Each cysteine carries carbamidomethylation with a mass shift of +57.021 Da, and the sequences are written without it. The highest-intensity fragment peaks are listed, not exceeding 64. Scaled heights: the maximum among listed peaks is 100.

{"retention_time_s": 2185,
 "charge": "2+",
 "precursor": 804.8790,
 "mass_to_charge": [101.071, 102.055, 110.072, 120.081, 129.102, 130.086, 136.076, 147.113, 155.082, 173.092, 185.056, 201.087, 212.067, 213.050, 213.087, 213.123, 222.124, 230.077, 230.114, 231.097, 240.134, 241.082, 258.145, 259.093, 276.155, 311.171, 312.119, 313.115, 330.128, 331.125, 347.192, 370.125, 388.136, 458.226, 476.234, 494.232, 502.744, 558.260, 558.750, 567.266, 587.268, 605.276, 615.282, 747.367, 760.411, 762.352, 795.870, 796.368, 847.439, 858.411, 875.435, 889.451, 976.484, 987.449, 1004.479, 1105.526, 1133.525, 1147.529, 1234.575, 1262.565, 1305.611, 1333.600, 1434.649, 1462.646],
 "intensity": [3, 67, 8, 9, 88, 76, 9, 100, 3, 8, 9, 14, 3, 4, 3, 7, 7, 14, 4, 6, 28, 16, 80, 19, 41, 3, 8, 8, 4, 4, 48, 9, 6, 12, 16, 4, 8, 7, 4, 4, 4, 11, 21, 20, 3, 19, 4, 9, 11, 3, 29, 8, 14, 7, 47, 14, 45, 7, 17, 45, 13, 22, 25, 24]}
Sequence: DNTQRFLEEEAEK
How sure: 99%
PTMs: none | Molecular formula: C67H105N19O27 | Theoretical neutral mass: 1607.7427 Da | Intensity explained: 92% | Backbone bonds with an ion: 11 of 12 | Protein match: Plectin (Plec, Q9QXS1) | Location: 2405-2417 | Precursor neutral mass: 1607.743 Da | Residues whose order the peaks leave open: Q4-R5
Fragment ions: 101.071 imm Q | 102.055 imm E | 120.081 imm F | 129.102 y1-H2O | 130.086 y1-NH3 | 147.113 y1 | 173.092 int. EA-CO | 201.087 int. EA | 212.067 b2-H2O | 213.050 b2-NH3 | 230.077 b2 | 230.114 int. TQ | 231.097 int. EE-CO | 241.082 int. EE-H2O | 258.145 y2-H2O | 259.093 int. EE | 276.155 y2 | 312.119 int. EEA-H2O | 313.115 b3-H2O | 330.128 int. EEA | 331.125 b3 | 347.192 y3 | 370.125 int. EEE-H2O | 388.136 int. EEE | 458.226 y4-H2O | 476.234 y4 | 494.232 b8-NH3++ | 502.744 b8++ | 558.260 b9-H2O++ | 558.750 b9-NH3++ | 567.266 b9++ | 587.268 y5-H2O | 605.276 y5 | 615.282 b5 | 747.367 y12++ | 762.352 b6 | 795.870 precursor-H2O++ | 796.368 precursor-NH3++ | 847.439 a7 | 858.411 b7-NH3 | 875.435 b7 | 976.484 a8 | 987.449 b8-NH3 | 1004.479 b8 | 1105.526 a9 | 1133.525 b9 | 1234.575 a10 | 1262.565 b10 | 1305.611 a11 | 1333.600 b11 | 1434.649 a12 | 1462.646 b12

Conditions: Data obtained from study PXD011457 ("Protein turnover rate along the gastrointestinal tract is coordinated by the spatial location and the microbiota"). The origin of the sample is Mus musculus. The study measures protein turnover and expression of intestinal epithelial cell proteins in mice by in vivo stable isotope labelling over time. Five intestinal segments are compared, and germ-free mice are compared with conventionally raised mice. Conditions of this sample: fraction: SAX fraction pH 3. The proteins underwent trypsin digestion. Which fragmentation method? HCD.